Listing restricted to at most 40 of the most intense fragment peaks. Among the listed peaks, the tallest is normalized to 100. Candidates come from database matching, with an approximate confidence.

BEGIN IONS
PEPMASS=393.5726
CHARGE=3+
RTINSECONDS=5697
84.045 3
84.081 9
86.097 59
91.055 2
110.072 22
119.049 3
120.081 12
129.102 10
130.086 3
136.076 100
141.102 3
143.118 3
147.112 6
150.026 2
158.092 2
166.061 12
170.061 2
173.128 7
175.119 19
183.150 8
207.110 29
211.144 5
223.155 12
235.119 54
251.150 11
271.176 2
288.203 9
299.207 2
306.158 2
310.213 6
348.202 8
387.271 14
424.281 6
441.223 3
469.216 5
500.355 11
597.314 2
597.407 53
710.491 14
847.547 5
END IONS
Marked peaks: 175.119: y1 +R, 288.203: y2 +L, 387.271: y3 +V, 500.355: y4 +L, 597.407: y5 +P, 299.207: y5^2, 710.491: y6 +L, 847.547: y7 +H, 424.281: y7^2, 469.216: b4, 158.092: y1-NH3, 271.176: y2-NH3, 207.110: a2, 441.223: a4, 183.150: internal-LP-CO, 211.144: internal-LP, 223.155: internal-HL-CO, 235.119: internal-PH, 251.150: internal-HL, 306.158: internal-APH, 310.213: internal-PLV, 348.202: internal-PHL, 86.097: imm L/I, 110.072: imm H, 136.076: imm Y
First choice: YAPHLPLVLR
Chance of being right: 0.50
Lower-ranked matches: YAPHLPIVLR (0.50)
Leucine and isoleucine cannot be told apart here.
Measured neutral mass: 1177.696 Da

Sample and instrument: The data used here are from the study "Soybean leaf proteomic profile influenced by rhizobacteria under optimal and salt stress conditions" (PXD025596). Species sampled: Glycine max. Leaf protein extracted with a plant total protein kit after methanol/acetone washes, tryptic digestion, shotgun LC-MS/MS on Orbitrap, Mascot search against soybean RefSeq. Digestion was done with trypsin. Acquisition instrument: Q Exactive HF.